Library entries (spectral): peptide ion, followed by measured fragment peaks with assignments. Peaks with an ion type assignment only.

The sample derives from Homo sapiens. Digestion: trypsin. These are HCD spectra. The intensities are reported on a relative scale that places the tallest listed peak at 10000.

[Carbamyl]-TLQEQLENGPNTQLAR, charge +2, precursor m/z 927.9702
	m=175.119;h=6809 [y1]
	m=212.102;h=1075 [int(PN)]
	m=230.113;h=1068 [int(TQ)]
	m=240.098;h=2740 [int(QE-H2O)]
	m=240.135;h=7350 [b2-H2O]
	m=242.150;h=6579 [int(LQ)]
	m=246.156;h=4135 [y2]
	m=258.109;h=6911 [int(QE)]
	m=258.145;h=1093 [b2]
	m=343.197;h=3252 [int(TQL)]
	m=359.242;h=2590 [y3]
	m=371.194;h=4441 [int(LQE)]
	m=386.208;h=1859 [b3]
	m=487.302;h=1502 [y4]
	m=515.245;h=4465 [b4]
	m=662.326;h=2715 [y12-NH3^2+]
	m=756.386;h=2856 [b6]
	m=799.442;h=4489 [y7]
	m=856.466;h=9572 [y8]
	m=953.491;h=1283 [y9-NH3]
	m=970.513;h=10000 [y9]
	m=1082.520;h=3472 [y10-NH3]
	m=1099.551;h=8565 [y10]
	m=1212.631;h=5233 [y11]
	m=1323.668;h=2907 [y12-NH3]
	m=1340.696;h=2966 [y12]
	m=1469.739;h=2885 [y13]
Posterior probability: 0.99

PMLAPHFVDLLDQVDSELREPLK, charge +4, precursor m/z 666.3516
	m=110.072;h=4479 [imm H]
	m=120.081;h=6904 [imm F]
	m=129.102;h=4337 [y1-H2O]
	m=147.113;h=4390 [y1]
	m=201.106;h=9725 [a2]
	m=229.100;h=6819 [b2]
	m=235.118;h=1969 [int(PH)]
	m=324.170;h=10000 [b6^2+]
	m=342.184;h=1735 [b3]
	m=397.703;h=4745 [b7^2+]
	m=413.220;h=1595 [b4]
	m=486.282;h=2136 [y8^2+]
	m=504.753;h=5032 [b9^2+]
	m=510.277;h=1737 [b5]
	m=561.292;h=1749 [b10^2+]
	m=648.345;h=1518 [y11-H2O^2+]
	m=657.357;h=1831 [y11^2+]
	m=714.873;h=3302 [y12^2+]
	m=718.373;h=5057 [y18^3+]
	m=739.383;h=1627 [b13^2+]
	m=750.732;h=6900 [y19^3+]
	m=771.410;h=1720 [y13^2+]
	m=812.108;h=3739 [y21^3+]
	m=827.953;h=2298 [y14^2+]
	m=855.779;h=1434 [y22^3+]
	m=885.464;h=5162 [y15^2+]
	m=885.970;h=6673 [y15^2+ isotope]
	m=893.482;h=1695 [b8]
	m=935.004;h=6766 [y16^2+]
	m=971.548;h=5877 [y8]
	m=1008.519;h=6940 [y17^2+]
	m=1086.589;h=8375 [y9]
	m=1121.582;h=2080 [b10]
Posterior probability: 0.99